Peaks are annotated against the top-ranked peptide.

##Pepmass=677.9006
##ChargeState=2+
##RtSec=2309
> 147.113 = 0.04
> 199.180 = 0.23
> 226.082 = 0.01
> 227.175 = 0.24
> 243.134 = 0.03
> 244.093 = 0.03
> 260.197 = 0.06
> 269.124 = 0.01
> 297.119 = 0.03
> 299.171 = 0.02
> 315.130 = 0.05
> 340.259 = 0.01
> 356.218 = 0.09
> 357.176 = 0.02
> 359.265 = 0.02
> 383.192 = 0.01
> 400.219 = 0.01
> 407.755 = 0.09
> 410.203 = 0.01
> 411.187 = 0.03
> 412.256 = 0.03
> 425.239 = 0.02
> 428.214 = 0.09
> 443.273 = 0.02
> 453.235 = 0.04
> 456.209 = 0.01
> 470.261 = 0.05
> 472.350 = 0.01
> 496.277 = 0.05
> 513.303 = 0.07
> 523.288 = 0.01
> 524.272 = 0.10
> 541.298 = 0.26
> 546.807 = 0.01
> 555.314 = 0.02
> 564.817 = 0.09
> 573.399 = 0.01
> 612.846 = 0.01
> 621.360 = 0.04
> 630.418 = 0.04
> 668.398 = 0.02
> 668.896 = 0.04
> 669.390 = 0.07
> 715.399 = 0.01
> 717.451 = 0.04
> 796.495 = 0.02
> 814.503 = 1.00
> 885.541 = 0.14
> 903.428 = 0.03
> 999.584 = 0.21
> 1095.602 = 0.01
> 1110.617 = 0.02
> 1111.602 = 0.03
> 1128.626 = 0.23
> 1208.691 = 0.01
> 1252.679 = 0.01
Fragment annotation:
147.113	y(1) +K
260.197	y(2) +I
359.265	y(3) +V
472.350	y(4) +L
573.399	y(5) +T
630.418	y(6) +G
717.451	y(7) +S
814.503	y(8) +P
407.755	y(8)^2
885.541	y(9) +A
443.273	y(9)^2
999.584	y(10) +N
1128.626	y(11) +E
564.817	y(11)^2
621.360	y(12)^2 +L
227.175	b(2) +LL
356.218	b(3) +E
470.261	b(4) +N
541.298	b(5) +A
1095.602	b(11)
1208.691	b(12) +I
796.495	y(8)-H2O
1110.617	y(11)-H2O
1111.602	y(11)-NH3
612.846	y(12)-NH3^2
453.235	b(4)-NH3
523.288	b(5)-H2O
524.272	b(5)-NH3
199.180	a(2)
513.303	a(5)
668.896	prec-H2O^2
669.390	prec-NH3^2
226.082	int(EN-H2O)
243.134	int(LE)
244.093	int(EN)
297.119	int(ENA-H2O)
315.130	int(ENA)
357.176	int(LEN)
428.214	int(LENA)
555.314	int(PSGTLV)
Peptide: LLENAPSGTLVIK
Certainty: very high, 99%
Chemical formula: C61H107N15O19
Backbone bonds with an ion: 12 of 12
Order not shown by the fragments: none

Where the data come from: The sample: run type: standard. Tandem mass spectra were obtained by HCD. Origin: chemical peptide synthesis.